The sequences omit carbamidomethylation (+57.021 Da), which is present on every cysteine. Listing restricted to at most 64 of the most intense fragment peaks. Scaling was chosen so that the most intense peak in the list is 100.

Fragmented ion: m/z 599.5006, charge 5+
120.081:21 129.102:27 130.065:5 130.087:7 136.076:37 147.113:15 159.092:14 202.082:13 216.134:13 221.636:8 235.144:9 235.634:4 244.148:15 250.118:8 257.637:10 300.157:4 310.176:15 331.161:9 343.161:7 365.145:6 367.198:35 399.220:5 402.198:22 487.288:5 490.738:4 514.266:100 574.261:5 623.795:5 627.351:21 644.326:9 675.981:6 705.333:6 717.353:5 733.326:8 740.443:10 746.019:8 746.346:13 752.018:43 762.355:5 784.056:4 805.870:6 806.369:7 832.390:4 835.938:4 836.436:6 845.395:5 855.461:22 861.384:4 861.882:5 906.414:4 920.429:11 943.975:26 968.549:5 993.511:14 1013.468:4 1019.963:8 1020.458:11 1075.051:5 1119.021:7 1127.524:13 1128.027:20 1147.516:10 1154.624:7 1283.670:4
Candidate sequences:
- SKDALESNYVSEHLHEWIDLIFGYK | confident
Modifications: none; Elemental formula: C138H201N33O42; Monoisotopic mass: 2992.4607 Da; Share of listed intensity explained: 75%; Bond coverage: 18 of 24; Organism: Homo sapiens; Measured neutral mass: 2992.467 Da; Residues whose order the peaks leave open: S1-K2, L5-E6, S7-N8, S11-E12, H13-H15
Marked peaks:
| m/z | ion |
|---|---|
| 120.081 | imm(F) |
| 129.102 | y1-H2O |
| 130.087 | y1-NH3 |
| 136.076 | imm(Y) |
| 147.113 | y1 |
| 159.092 | imm(W) |
| 202.082 | SN internal |
| 216.134 | b2 |
| 257.637 | y4²⁺ |
| 300.157 | DAL internal |
| 310.176 | y2 |
| 331.161 | b3 |
| 365.145 | SNY internal |
| 367.198 | y3 |
| 402.198 | b4 |
| 514.266 | y4 |
| 627.351 | y5 |
| 644.326 | b6 |
| 675.981 | b17³⁺ |
| 752.018 | b19³⁺ |
| 784.056 | y19³⁺ |
| 835.938 | y13²⁺ |
| 836.436 | y13²⁺ M+1 |
| 845.395 | b8 |
| 855.461 | y7 |
| 920.429 | b16²⁺ |
| 943.975 | y15²⁺ |
| 968.549 | y8 |
| 993.511 | y16²⁺ |
| 1013.468 | b17²⁺ |
| 1075.051 | y17²⁺ |
| 1119.021 | b19-NH3²⁺ |
| 1127.524 | b19²⁺ |
| 1128.027 | b19²⁺ M+1 |
| 1154.624 | y9 |
| 1283.670 | y10 |

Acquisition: This sample is of Homo sapiens origin. Enzyme: trypsin. Fragment ions were generated by HCD.